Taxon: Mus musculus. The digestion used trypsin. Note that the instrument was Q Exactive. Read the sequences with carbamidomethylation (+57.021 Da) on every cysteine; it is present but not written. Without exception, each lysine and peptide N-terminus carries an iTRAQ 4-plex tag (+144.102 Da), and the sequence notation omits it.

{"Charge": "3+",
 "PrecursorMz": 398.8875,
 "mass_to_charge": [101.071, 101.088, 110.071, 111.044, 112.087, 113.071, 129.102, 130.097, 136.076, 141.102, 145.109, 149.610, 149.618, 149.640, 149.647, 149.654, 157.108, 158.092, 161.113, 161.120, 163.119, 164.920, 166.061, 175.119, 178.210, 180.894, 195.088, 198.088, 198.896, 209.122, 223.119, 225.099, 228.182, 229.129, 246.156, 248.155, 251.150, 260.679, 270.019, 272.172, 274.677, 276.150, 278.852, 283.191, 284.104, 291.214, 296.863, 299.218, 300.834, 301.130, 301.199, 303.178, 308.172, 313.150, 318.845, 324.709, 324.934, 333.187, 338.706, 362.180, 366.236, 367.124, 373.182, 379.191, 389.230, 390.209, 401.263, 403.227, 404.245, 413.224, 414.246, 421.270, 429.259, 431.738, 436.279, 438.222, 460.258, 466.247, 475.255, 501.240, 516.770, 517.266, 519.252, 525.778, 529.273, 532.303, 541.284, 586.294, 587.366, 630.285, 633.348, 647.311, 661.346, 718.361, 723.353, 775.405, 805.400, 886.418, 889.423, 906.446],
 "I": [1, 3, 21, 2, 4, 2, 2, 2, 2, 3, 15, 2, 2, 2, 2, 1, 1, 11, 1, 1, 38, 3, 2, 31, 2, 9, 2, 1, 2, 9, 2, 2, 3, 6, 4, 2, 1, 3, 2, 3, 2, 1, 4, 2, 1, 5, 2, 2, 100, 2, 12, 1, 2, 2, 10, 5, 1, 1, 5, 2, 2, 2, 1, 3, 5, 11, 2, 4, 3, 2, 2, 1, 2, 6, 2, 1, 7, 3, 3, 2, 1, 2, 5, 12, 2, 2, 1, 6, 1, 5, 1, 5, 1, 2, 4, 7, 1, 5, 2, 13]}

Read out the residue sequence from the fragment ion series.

The precursor at m/z 398.8875 with charge 3+ has a neutral mass of 1193.641 Da.

y fragments, read from the C-terminus, starting with one water and one proton (19.018):
y1 175.119: +156.101 = R
y2 246.156: +71.037 = A
y3 333.187: +87.031 = S
y4 390.209: +57.022 = G
y5 519.252: +129.043 = E
y6 647.311: +128.059 = Q
The gap from the last y ion to the whole peptide (MH+) is 547.34, which corresponds to a gap (could be K(+144.10) + M, after taking off the terminal +144.10, in either order)

The steps fix [gap 547.34]QEGSAR, where a mass stands for residues that they leave open.

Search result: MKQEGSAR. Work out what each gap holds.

Gap 547.34 -> (itraq4)-MK(itraq4) (547.340)
Calculated mass 1193.643 Da; observed 1193.641 Da.

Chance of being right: 0.99
Ion assignments: y1 (175.119), y2 (246.156), y3 (333.187), y4 (390.209), y5 (519.252), y6 (647.311), y7++ (460.258), b1 (276.150), b2++ (274.677), b3++ (338.706), b4++ (403.227), b5++ (431.738), b6++ (475.255), y1-H2O (157.108), y1-NH3 (158.092), y2-NH3 (229.129), y4-NH3 (373.182), y5-H2O (501.240), y6-NH3 (630.285), b6-H2O++ (466.247), a1 (248.155), Q immonium (101.071), R-NH3 immonium (112.087), cleaved tag (145.109)